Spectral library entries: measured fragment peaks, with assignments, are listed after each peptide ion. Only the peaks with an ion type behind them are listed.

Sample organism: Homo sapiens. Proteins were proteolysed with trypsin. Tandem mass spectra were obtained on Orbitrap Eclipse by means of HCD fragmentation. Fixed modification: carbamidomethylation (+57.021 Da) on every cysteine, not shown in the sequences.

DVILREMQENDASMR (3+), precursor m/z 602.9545
175.118 ... 4% y1
187.107 ... 83% a2
215.102 ... 23% b2
393.192 ... 9% y3
464.231 ... 22% y4
579.257 ... 12% y5
676.276 ... 6% y6-NH3
683.798 ... 16% y11²⁺
693.300 ... 17% y6
726.403 ... 7% b6
731.828 ... 15% y12-NH3²⁺
740.341 ... 53% y12²⁺
787.879 ... 7% y13-H2O²⁺
788.371 ... 27% y13-NH3²⁺
796.882 ... 100% y13²⁺
822.348 ... 12% y7
857.457 ... 10% b7
950.393 ... 6% y8
985.506 ... 8% b8
1114.559 ... 7% b9
Conf.: 99%

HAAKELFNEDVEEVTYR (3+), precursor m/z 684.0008
110.071 ... 13% imm H
120.081 ... 24% imm F
175.123 ... 12% y1
209.105 ... 20% b2
439.230 ... 36% y3
538.305 ... 26% y4
569.765 ... 17% b10-NH3²⁺
578.278 ... 37% b10²⁺
667.350 ... 52% y5
796.393 ... 100% y6
895.459 ... 31% y7
1010.486 ... 63% y8
1139.526 ... 20% y9
1253.549 ... 28% y10
Conf.: 99%

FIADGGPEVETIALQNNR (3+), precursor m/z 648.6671
120.080 ... 19% imm F
157.132 ... 3% int. IA-CO
175.119 ... 10% y1
185.129 ... 6% int. IA
187.144 ... 8% int. TI-CO
201.122 ... 4% int. EV-CO
212.103 ... 7% int. GGP
215.139 ... 4% int. TI
227.101 ... 5% int. PE
229.118 ... 7% int. EV
233.164 ... 43% a2
242.151 ... 3% int. LQ
261.159 ... 20% b2
322.675 ... 4% y5²⁺
326.171 ... 7% int. PEV
332.198 ... 3% b3
386.177 ... 5% y3-NH3
403.205 ... 19% y3
455.210 ... 4% int. PEVE
514.239 ... 6% y4-NH3
531.263 ... 45% y4
561.266 ... 5% b6
644.347 ... 63% y5
698.362 ... 10% y6-NH3
715.384 ... 100% y6
787.361 ... 21% b8
828.464 ... 21% y7
858.435 ... 4% a9
886.429 ... 12% b9
929.515 ... 29% y8
1015.467 ... 8% b10
1040.548 ... 7% y9-H2O
1041.537 ... 8% y9-NH3
1058.557 ... 17% y9
1098.508 ... 14% b11-H2O
1116.511 ... 8% b11
Conf.: 99%

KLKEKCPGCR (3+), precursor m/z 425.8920
133.042 ... 3% imm C(cam)
175.119 ... 5% y1
224.175 ... 2% b2-H2O
225.159 ... 2% b2-NH3
240.134 ... 11% int. KE-H2O
242.186 ... 6% b2
245.115 ... 18% y4²⁺
258.145 ... 3% int. KE
305.700 ... 3% b5-NH3²⁺
314.213 ... 3% b5²⁺
315.112 ... 2% int. CPG
318.125 ... 2% y2-NH3
325.131 ... 6% y5²⁺
335.149 ... 3% y2
353.216 ... 1% int. LKE-H2O
371.229 ... 4% int. LKE
375.144 ... 2% y3-NH3
385.716 ... 7% b6-NH3²⁺
389.179 ... 2% y6²⁺
392.171 ... 16% y3
394.228 ... 5% b6²⁺
400.163 ... 2% int. EKC-H2O
418.175 ... 4% int. EKC
419.890 ... 1% prec-H2O³⁺
420.219 ... 11% prec-NH3³⁺
444.696 ... 2% y7-H2O²⁺
453.700 ... 2% y7²⁺
471.213 ... 1% y4-H2O
472.198 ... 8% y4-NH3
481.315 ... 3% b4-H2O
482.302 ... 2% b4-NH3
489.224 ... 100% y4
499.325 ... 5% b4
509.237 ... 3% y8-NH3²⁺
517.747 ... 21% y8²⁺
546.271 ... 6% int. KEKC
574.288 ... 22% y9²⁺
627.419 ... 3% b5
632.229 ... 2% y5-NH3
649.254 ... 20% y5
777.349 ... 14% y6
888.376 ... 1% y7-H2O
906.390 ... 21% y7
Conf.: 99%